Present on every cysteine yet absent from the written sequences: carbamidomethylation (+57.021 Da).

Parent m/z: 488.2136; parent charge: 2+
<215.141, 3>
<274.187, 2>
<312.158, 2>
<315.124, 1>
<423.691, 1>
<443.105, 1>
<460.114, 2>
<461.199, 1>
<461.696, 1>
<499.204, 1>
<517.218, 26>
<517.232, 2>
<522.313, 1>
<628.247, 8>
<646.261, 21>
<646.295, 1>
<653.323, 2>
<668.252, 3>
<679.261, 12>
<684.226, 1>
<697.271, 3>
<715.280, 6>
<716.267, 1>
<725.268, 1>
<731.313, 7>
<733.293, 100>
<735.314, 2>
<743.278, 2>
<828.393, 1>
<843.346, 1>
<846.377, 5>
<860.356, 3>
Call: ELSEY[+79.9663]VR - 0.99
Mods: phosphorylation on Y5
Monoisotopic mass: 974.4110 Da
Error: +1.7 ppm
Share of listed intensity explained: 80%
Backbone bonds with an ion: 5 of 6
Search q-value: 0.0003
Source protein: eIF5-mimic protein 2 (BZW1, Q7L1Q6)
Species: Homo sapiens
Precursor neutral mass: 974.413 Da
Identified fragments:
<215.141, 3> a2
<274.187, 2> y2
<312.158, 2> b3-18
<315.124, 1> y4-17^2
<423.691, 1> y6^2
<443.105, 1> ?
<460.114, 2> SEY[+79.9663] internal
<461.199, 1> ?
<461.696, 1> ?
<499.204, 1> y3-18
<517.218, 26> y3
<517.232, 2> ?
<522.313, 1> ?
<628.247, 8> y4-18
<646.261, 21> y4
<646.295, 1> ?
<653.323, 2> ?
<668.252, 3> ?
<679.261, 12> ?
<684.226, 1> b5-18
<697.271, 3> ?
<715.280, 6> y5-18
<716.267, 1> y5-17
<725.268, 1> ?
<731.313, 7> ?
<733.293, 100> y5
<735.314, 2> ?
<743.278, 2> ?
<828.393, 1> ?
<843.346, 1> ?
<846.377, 5> y6
<860.356, 3> ?

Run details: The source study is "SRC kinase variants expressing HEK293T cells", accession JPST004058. The biological material was derived from Homo sapiens. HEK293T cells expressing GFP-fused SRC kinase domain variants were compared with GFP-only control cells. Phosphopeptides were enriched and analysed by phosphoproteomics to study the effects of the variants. Conditions of this sample: strain: HEK293T; material: cell lysate; extract: TiO2 phosphopeptide enrichment. The digest was prepared with trypsin.